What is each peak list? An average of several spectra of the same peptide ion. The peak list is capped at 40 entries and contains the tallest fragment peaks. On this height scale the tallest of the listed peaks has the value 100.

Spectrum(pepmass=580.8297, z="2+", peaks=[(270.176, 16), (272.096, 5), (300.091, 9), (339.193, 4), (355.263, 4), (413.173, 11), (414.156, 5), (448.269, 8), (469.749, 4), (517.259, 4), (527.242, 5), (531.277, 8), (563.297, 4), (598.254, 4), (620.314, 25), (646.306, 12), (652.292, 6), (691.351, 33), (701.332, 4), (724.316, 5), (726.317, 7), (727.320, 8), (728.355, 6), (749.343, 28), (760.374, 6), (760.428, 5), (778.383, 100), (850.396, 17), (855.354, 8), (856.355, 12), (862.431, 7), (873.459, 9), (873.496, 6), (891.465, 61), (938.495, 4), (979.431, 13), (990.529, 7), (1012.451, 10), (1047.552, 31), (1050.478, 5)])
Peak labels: {"y4": 448.269, "y5": 563.297, "y6": 620.314, "y7": 691.351, "y8": 778.383, "y9": 891.465, "y10": 990.529, "y11": 1047.552, "b3": 270.176, "y8-H2O": 760.374, "y9-H2O": 873.459}
Peptide: IGVLSAGDTISK
Probability correct: 99%
Modified residues: none | Elemental formula: C50H89N13O18 | Bond coverage: 8 of 11

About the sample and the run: Taxonomy: Zea mays. How were the ions fragmented? By CID.